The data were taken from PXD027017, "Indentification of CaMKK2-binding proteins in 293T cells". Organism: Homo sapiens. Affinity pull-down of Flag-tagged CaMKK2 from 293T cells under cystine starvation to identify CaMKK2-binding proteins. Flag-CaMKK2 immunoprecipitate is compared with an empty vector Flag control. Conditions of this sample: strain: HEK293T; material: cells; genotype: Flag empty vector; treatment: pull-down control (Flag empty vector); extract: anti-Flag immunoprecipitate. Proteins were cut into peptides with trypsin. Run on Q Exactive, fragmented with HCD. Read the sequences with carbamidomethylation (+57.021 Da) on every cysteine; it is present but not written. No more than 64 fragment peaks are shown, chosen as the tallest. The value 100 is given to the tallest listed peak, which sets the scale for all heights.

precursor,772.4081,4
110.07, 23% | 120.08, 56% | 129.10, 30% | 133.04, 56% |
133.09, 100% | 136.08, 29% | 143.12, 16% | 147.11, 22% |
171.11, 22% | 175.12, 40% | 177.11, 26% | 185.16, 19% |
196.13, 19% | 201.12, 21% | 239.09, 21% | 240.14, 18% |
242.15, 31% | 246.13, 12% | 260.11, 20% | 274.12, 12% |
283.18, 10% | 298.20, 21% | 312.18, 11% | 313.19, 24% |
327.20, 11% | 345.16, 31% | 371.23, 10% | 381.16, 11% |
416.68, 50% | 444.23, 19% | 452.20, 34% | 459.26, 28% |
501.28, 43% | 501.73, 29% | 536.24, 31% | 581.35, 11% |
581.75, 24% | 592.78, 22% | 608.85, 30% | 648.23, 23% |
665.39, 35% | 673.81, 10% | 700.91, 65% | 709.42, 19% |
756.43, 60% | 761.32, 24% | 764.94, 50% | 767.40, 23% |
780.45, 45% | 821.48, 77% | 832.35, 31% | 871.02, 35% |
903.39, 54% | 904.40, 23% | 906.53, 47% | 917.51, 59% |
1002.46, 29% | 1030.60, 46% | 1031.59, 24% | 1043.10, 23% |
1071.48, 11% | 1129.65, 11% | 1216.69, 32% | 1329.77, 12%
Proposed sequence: M[Oxidation]NEEQIAAVCLAVLQALSVLHAQGVIHR (99%)
Formula: C133H224N40O40S2; Error: -4.3 ppm; Explained intensity: 62%; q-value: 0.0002; Precursor neutral mass: 3085.603 Da; Stretches of unproven order: M1-Q5, C10-L11, G24-I26
Explained peaks:
110.07: H immonium
133.04: C(cam) immonium
143.12: AV-CO internal
171.11: AV internal
175.12: y1
201.12: LS internal
242.15: QI internal
246.13: CL-CO internal
260.11: VC internal
274.12: CL internal
312.18: y2
313.19: QIA internal
345.16: CLA internal
371.23: ALSV internal
444.23: AVCL internal
459.26: y8(2+)
581.35: y5
608.85: y11(2+)
648.23: b5
665.39: y12(2+)
700.91: y13(2+)
709.42: y6
756.43: y14-NH3(2+)
761.32: b6
764.94: y14(2+)
780.45: y7
821.48: y15(2+)
832.35: b7
871.02: y16(2+)
903.39: b8
906.53: y17(2+)
917.51: y8
1002.46: b9
1030.60: y9
1043.10: y19(2+)
1129.65: y10
1216.69: y11
1329.77: y12